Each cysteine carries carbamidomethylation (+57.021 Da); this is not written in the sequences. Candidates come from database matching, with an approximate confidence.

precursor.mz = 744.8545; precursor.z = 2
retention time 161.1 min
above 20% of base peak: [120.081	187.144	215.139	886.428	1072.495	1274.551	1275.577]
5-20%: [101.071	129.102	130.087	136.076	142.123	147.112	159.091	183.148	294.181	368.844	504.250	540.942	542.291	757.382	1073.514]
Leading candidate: TLSDWESQFTFK (0.99)
PTMs: none; Elemental formula: C69H97N15O22; Monoisotopic mass: 1487.6933 Da; Mass error: +0.8 ppm; Protein: Membrane-associated progesterone receptor component 1 (PGRMC1, O00264); Organism: Homo sapiens; Stretches of unproven order: T1-L2, S3-D4, S7-Q8, F9-T10
Interpreted peaks: 187.144: a2 | 1274.551: y10 | 215.139: b2 | 120.081: immonium F | 886.428: y7 | 1072.495: y8 | 757.382: y6 | 129.102: y1-H2O | 542.291: y4 | 159.091: immonium W | 147.112: y1 | 294.181: y2 | 101.071: immonium Q | 130.087: y1-NH3

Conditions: The sample derives from Homo sapiens. The sample: method: Q Exactive, LC-MS/MS. Fragmentation was done with HCD.